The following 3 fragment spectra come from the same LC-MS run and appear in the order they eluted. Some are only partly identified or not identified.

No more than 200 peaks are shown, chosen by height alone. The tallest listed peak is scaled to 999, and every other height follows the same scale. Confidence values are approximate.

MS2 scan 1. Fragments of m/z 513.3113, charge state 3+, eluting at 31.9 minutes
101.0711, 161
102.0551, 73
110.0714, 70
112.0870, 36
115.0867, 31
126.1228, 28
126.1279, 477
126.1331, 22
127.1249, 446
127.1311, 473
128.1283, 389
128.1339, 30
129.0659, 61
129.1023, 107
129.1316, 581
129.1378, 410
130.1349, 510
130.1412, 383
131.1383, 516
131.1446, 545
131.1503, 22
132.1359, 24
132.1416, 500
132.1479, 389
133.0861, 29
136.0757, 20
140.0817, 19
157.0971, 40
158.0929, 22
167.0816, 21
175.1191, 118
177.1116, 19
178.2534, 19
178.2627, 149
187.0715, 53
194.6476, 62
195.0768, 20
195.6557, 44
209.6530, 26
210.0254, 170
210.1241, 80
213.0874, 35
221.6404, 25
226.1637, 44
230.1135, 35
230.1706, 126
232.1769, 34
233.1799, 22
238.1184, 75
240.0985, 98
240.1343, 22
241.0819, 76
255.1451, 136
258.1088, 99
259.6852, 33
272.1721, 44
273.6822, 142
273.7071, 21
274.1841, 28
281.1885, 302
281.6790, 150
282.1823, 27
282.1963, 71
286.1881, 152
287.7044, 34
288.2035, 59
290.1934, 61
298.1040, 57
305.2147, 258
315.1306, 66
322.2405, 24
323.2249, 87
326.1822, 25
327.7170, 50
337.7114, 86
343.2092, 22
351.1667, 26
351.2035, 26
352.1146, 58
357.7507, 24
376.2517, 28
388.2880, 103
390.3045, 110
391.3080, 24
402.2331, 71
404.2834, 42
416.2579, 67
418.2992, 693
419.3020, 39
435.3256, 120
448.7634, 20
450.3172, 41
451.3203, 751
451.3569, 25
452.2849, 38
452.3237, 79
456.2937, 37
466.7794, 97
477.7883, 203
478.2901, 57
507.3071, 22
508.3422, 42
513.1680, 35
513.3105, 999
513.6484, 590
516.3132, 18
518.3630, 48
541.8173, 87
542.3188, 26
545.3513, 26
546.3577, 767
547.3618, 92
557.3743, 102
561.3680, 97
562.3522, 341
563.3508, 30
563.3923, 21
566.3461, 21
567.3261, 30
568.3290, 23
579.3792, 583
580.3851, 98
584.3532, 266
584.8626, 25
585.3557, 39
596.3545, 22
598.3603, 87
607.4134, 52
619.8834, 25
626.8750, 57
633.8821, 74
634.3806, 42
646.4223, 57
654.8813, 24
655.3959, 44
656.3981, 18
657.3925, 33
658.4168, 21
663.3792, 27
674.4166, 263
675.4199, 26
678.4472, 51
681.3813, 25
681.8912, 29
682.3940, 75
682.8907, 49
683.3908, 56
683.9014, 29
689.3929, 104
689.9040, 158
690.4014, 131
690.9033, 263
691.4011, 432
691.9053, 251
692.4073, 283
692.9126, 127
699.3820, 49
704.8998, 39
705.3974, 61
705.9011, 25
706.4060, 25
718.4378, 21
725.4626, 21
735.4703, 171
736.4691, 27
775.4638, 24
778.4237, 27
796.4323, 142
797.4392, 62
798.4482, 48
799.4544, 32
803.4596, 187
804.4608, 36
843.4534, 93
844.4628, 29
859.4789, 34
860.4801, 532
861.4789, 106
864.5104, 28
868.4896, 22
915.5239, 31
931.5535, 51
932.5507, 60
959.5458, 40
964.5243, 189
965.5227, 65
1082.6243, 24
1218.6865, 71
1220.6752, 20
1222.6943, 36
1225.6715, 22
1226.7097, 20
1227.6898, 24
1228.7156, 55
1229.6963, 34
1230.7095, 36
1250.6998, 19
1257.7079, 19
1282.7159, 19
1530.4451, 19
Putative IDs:
* (+304.21)-LQQEGVQK(+304.21) (confidence 0.99)
Intensity explained: 63%
Measured neutral mass: 1536.912 Da
Fragment assignments: immonium Q 101.0711 | immonium E 102.0551 | reporter ion 126.1228 | reporter ion 126.1279 | reporter ion 126.1331 | reporter ion 127.1249 | reporter ion 127.1311 | reporter ion 128.1283 | reporter ion 128.1339 | int(GV-CO) 129.1023 | reporter ion 129.1316 | reporter ion 129.1378 | reporter ion 130.1349 | reporter ion 130.1412 | reporter ion 131.1383 | reporter ion 131.1446 | reporter ion 131.1503 | reporter ion 132.1359 | reporter ion 132.1416 | reporter ion 132.1479 | int(GV) 157.0971 | int(EG) 187.0715 | y1 2+ 226.1637 | int(QE-CO) 230.1135 | int(QE-H2O) 240.0985 | int(QE) 258.1088 | y2-NH3 2+ 281.6790 | y2-NH3 2+ 13C 282.1823 | y2 2+ 290.1934 | tag ion 305.2147 | int(QEG) 315.1306 | a1 390.3045 | a1 13C 391.3080 | b1 418.2992 | b1 13C 419.3020 | y1 451.3203 | y1 13C 452.3237 | precursor-H2O 3+ 507.3071 | precursor 3+ 513.3105 | precursor 3+ 13C 513.6484 | a2 518.3630 | b2 546.3577 | b2 13C 547.3618 | y2-H2O 561.3680 | y2-NH3 562.3522 | y2-NH3 13C 563.3508 | y2 579.3792 | y2 13C 580.3851 | a3 646.4223 | b3-NH3 657.3925 | b3 674.4166 | b3 13C 675.4199 | y3 678.4472 | y4-NH3 718.4378 | y4 735.4703 | y4 13C 736.4691 | a4 775.4638 | b4 803.4596 | b4 13C 804.4608 | b5-NH3 843.4534 | b5-NH3 13C 844.4628 | b5 860.4801 | b5 13C 861.4789 | y5 864.5104 | a6 931.5535 | a6 13C 932.5507 | b6 959.5458

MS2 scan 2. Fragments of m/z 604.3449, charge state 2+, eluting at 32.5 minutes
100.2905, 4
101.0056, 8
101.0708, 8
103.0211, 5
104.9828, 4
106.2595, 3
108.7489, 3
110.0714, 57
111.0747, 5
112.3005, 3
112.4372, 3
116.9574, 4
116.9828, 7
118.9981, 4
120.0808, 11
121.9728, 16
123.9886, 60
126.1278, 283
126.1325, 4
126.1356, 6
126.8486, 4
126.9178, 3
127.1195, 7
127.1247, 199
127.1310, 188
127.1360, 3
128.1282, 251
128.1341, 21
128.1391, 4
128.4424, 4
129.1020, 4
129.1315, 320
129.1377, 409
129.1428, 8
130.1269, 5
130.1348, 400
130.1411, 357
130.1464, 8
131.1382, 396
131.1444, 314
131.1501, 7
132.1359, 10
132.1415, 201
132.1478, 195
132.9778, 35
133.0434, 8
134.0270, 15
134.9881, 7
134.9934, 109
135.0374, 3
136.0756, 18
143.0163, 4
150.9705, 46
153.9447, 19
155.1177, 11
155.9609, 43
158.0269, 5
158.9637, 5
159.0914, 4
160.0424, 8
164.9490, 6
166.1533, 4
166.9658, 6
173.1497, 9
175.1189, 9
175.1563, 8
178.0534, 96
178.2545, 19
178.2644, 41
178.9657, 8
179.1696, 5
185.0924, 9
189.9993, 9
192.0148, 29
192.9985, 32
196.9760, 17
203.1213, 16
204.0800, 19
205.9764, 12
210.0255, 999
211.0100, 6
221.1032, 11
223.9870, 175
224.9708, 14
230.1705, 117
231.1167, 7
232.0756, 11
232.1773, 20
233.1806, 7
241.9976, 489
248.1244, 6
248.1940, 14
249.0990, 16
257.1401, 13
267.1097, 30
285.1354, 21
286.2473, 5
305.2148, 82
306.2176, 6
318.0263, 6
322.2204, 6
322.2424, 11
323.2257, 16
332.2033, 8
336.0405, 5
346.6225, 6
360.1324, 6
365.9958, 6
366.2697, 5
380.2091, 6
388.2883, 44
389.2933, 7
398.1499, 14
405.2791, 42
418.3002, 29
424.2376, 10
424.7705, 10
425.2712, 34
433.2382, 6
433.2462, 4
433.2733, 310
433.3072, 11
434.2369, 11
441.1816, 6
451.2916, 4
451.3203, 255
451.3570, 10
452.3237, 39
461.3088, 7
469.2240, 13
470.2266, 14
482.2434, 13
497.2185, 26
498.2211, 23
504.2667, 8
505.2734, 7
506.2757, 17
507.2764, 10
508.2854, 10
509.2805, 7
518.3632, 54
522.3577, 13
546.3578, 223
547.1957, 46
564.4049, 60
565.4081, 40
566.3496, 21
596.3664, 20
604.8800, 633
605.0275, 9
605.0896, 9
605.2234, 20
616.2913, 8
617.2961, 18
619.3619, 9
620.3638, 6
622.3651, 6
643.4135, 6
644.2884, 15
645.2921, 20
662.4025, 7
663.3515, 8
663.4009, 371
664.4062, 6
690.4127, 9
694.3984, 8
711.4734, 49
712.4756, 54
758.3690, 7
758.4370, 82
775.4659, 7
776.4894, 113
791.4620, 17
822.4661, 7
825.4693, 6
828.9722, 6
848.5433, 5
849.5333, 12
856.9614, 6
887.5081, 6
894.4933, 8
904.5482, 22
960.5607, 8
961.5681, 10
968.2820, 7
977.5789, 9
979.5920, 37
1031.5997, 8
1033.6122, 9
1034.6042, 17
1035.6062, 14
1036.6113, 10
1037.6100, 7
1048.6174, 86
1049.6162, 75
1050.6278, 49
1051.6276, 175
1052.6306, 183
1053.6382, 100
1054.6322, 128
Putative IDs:
* VMEHFIK(+304.21) (confidence 0.65)
* none of these (confidence 0.35)
Measured neutral mass: 1206.675 Da
Fragment assignments: immonium H 110.0714 | immonium H 13C 111.0747 | immonium F 120.0808 | reporter ion 126.1278 | reporter ion 126.1325 | reporter ion 126.1356 | reporter ion 127.1195 | reporter ion 127.1247 | reporter ion 127.1310 | reporter ion 127.1360 | reporter ion 128.1282 | reporter ion 128.1341 | reporter ion 128.1391 | reporter ion 129.1315 | reporter ion 129.1377 | reporter ion 129.1428 | reporter ion 130.1348 | reporter ion 130.1411 | reporter ion 130.1464 | reporter ion 131.1382 | reporter ion 131.1444 | reporter ion 131.1501 | reporter ion 132.1359 | reporter ion 132.1415 | reporter ion 132.1478 | a2 203.1213 | b2 231.1167 | tag ion 305.2148 | tag ion 13C 306.2176 | y4 2+ 424.7705 | y1-H2O 433.3072 | y1 451.3203 | y1 13C 452.3237 | a4 469.2240 | b4 497.2185 | y2 564.4049 | y2 13C 565.4081 | a5 616.2913 | b5 644.2884 | y3 711.4734 | y5 977.5789

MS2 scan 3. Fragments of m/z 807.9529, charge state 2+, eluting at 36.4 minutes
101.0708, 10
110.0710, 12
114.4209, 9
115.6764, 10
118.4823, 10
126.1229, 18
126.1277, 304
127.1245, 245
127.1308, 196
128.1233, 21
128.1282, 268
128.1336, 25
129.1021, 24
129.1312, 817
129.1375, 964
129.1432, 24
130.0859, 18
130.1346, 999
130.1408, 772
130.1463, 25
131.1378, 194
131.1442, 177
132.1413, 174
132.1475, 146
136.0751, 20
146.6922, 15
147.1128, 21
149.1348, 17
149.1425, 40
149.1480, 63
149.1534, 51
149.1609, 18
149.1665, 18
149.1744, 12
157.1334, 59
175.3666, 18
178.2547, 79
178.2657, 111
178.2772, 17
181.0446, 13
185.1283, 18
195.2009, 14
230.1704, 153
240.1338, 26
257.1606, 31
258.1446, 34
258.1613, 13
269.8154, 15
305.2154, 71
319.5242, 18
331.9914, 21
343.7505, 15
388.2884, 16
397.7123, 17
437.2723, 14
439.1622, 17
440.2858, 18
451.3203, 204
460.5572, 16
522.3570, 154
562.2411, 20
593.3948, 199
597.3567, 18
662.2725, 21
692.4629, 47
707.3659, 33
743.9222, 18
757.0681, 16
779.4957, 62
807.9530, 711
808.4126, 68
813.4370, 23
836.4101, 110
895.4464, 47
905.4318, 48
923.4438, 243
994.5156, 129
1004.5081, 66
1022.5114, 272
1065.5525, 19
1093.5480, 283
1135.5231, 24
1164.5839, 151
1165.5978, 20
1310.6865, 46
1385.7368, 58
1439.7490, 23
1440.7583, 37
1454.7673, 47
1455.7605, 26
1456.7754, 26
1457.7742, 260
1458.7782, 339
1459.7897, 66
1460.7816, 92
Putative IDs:
* (+304.21)-Q(-17.03)QYESVAAK(+304.21) (confidence 0.35)
* (+304.21)-QQ(-17.03)YESVAAK(+304.21) (confidence 0.35)
* none of these (confidence 0.30)
These differ only in where the modification sits.
Measured neutral mass: 1613.891 Da
Fragment assignments under the best match: immonium Q 101.0708 | reporter ion 126.1229 | reporter ion 126.1277 | reporter ion 127.1245 | reporter ion 127.1308 | reporter ion 128.1233 | reporter ion 128.1282 | reporter ion 128.1336 | reporter ion 129.1312 | reporter ion 129.1375 | reporter ion 129.1432 | reporter ion 130.1346 | reporter ion 130.1408 | reporter ion 130.1463 | reporter ion 131.1378 | reporter ion 131.1442 | reporter ion 132.1413 | reporter ion 132.1475 | immonium Y 136.0751 | int(SVA-H2O) 240.1338 | int(SVA) 258.1446 | tag ion 305.2154 | y1 451.3203 | y2 522.3570 | y3 593.3948 | y4 692.4629 | b3 707.3659 | y5 779.4957 | precursor 2+ 807.9530 | a4 808.4126 | b4 836.4101 | a5 895.4464 | b5-H2O 905.4318 | b5 923.4438 | a6 994.5156 | b6-H2O 1004.5081 | b6 1022.5114 | a7 1065.5525 | b7 1093.5480 | b8 1164.5839

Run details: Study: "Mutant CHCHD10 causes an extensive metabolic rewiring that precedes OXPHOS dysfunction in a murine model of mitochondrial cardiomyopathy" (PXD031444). The sample was obtained from Mus musculus. The sample: material: heart. The protease here was trypsin. Instrument and fragmentation method: Orbitrap Fusion Lumos, HCD.